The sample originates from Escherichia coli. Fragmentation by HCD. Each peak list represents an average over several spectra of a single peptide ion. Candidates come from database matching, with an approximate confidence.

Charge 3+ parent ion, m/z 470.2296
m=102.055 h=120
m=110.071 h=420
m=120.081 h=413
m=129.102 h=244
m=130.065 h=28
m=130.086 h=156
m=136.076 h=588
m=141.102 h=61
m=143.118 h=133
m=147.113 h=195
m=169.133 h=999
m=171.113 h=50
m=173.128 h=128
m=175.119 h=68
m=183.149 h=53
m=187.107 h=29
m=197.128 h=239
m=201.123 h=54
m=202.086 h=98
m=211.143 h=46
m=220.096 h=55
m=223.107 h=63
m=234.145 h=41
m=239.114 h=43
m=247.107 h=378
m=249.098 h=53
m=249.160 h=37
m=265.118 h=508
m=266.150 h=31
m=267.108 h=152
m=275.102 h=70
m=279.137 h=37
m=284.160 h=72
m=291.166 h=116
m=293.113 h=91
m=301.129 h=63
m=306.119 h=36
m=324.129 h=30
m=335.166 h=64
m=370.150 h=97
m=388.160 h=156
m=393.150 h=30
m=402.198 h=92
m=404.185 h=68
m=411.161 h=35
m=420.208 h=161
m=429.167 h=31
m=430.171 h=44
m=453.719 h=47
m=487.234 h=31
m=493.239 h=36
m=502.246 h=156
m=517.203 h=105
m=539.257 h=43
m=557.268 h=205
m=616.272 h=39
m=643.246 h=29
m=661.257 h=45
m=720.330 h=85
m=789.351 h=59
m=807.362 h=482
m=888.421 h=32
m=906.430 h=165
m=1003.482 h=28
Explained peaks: 147.113 y1 +K, 234.145 y2 +S, 291.166 y3 +G, 420.208 y4 +E, 557.268 y5 +H, 279.137 y5²⁺, 720.330 y6 +Y, 807.362 y7 +S, 404.185 y7²⁺, 906.430 y8 +V, 453.719 y8²⁺, 1003.482 y9 +P, 502.246 y9²⁺, 335.166 y9³⁺, 293.113 b2 +EY, 129.102 y1-H2O, 130.086 y1-NH3, 402.198 y4-H2O, 539.257 y5-H2O, 789.351 y7-H2O, 888.421 y8-H2O, 493.239 y9-H2O²⁺, 275.102 b2-H2O, 102.055 a1, 265.118 a2, 169.133 int. PV-CO, 183.149 int. LP-CO, 187.107 int. VS, 197.128 int. PV, 211.143 int. LP, 239.114 int. HE-CO, 249.098 int. HE-H2O, 266.150 int. PVS-H2O, 267.108 int. HE, 284.160 int. PVS, 301.129 int. YH, 306.119 int. HEG-H2O, 324.129 int. HEG, 370.150 int. SYH-H2O, 388.160 int. SYH, 411.161 int. HEGS, 430.171 int. YHE, 487.234 int. VSYH, 517.203 int. SYHE, 110.071 immonium H, 136.076 immonium Y
What it could be:
1) EYLPVSYHEGSK, probability 0.99
PTMs: none
Formula: C64H93N15O21
Matched intensity: 79%
Bonds covered: 10 of 11